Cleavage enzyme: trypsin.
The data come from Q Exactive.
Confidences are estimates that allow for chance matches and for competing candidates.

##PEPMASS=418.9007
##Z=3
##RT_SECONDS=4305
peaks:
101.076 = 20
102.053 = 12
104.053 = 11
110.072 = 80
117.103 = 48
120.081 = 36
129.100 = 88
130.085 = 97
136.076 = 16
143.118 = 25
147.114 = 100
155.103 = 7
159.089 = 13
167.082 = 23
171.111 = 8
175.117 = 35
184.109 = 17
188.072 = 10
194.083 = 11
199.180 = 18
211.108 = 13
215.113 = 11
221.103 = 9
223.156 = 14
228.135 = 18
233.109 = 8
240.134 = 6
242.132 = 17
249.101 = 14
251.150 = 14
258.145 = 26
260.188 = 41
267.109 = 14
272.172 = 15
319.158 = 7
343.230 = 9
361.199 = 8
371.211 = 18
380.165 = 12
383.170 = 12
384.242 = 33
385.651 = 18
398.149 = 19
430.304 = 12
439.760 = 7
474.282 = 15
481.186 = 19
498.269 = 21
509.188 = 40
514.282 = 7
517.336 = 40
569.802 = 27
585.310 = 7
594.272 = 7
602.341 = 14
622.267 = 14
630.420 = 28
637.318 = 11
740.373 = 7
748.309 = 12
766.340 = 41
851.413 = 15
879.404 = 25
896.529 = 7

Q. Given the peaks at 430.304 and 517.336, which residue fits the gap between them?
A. The observed gap, 87.032, agrees with the residue mass of serine (S), 87.032.

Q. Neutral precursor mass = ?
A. M = (m/z − 1.00728) × 3 = 1253.680 Da.

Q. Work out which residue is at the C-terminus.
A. K, lysine.

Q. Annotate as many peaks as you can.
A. 104.05 -> imm. M | 110.07 -> imm. H | 130.09 -> y1-NH3 | 147.11 -> y1 | 211.11 -> b2-NH3 | 228.14 -> b2 | 240.13 -> ISG-H2O internal | 258.15 -> ISG internal | 384.24 -> y7^2 | 398.15 -> MEH internal | 430.30 -> y4 | 439.76 -> y8-H2O^2 | 514.28 -> y9^2 | 517.34 -> y5 | 569.80 -> y10-NH3^2 | 630.42 -> y6 | 896.53 -> y8

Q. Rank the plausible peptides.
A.
1. VQMEHISGLIK: 99%

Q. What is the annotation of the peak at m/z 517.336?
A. The signal at m/z 517.336 is annotated y5: the last 5 residues (SGLIK), charge 1+.

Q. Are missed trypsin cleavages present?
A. None present.

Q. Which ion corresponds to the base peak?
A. The peak at m/z 147.114 is the ion y1, which here means the last residue (K), charge 1+.